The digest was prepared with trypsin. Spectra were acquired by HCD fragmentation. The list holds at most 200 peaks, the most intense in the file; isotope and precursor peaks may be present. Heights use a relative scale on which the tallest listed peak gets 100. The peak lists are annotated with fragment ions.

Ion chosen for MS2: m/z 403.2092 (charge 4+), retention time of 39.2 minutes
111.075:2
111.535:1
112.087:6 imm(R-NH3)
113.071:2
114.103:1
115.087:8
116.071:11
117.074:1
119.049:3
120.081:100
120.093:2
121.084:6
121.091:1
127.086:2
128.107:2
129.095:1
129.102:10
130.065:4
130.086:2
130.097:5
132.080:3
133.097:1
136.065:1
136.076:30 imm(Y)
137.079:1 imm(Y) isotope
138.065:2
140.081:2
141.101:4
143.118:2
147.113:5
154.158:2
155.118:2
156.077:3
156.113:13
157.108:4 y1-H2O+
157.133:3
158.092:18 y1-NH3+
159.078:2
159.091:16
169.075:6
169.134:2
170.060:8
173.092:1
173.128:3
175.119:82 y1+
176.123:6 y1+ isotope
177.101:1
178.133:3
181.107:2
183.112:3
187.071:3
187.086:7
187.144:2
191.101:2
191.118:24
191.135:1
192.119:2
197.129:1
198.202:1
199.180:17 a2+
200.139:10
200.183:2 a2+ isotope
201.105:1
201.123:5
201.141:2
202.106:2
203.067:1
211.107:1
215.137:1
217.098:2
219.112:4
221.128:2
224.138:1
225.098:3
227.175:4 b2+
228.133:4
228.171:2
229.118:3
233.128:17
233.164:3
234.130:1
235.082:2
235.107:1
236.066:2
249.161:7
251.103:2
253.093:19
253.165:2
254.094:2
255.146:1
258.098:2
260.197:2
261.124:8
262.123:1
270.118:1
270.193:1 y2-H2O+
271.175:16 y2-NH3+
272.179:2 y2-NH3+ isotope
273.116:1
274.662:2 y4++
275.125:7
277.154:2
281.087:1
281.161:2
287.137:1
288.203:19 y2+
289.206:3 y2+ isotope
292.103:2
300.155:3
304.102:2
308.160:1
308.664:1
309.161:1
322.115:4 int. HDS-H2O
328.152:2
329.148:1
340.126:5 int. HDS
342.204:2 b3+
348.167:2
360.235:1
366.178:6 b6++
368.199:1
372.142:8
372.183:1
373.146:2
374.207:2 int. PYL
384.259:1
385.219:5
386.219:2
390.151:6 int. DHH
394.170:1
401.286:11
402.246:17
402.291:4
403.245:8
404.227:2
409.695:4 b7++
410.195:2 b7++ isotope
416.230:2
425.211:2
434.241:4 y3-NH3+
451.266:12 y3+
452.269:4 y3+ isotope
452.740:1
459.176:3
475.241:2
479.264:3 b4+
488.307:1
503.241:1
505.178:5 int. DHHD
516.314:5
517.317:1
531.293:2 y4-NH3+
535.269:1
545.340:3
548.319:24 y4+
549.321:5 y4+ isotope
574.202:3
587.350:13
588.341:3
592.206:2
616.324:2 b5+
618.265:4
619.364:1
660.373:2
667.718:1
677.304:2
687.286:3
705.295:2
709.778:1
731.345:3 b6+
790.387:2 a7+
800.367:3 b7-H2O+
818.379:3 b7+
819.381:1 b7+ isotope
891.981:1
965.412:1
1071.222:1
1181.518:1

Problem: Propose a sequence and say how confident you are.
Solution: LLDHHDSIMPYLR
Estimated confidence: high, 90%
Alternatives: ILDHHDSLMPYLR (very low, 10%)

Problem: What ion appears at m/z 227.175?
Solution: mz=227.175; ion=b2+; description=the first 2 residues (LL), charge 1+

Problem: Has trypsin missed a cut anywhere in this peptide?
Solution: Count: 0.

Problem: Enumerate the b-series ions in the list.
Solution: b2, b3, b4, b5, b6 and b7.

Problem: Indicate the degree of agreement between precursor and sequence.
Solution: A theoretical m/z of 403.2093 puts the error at -0.3 ppm.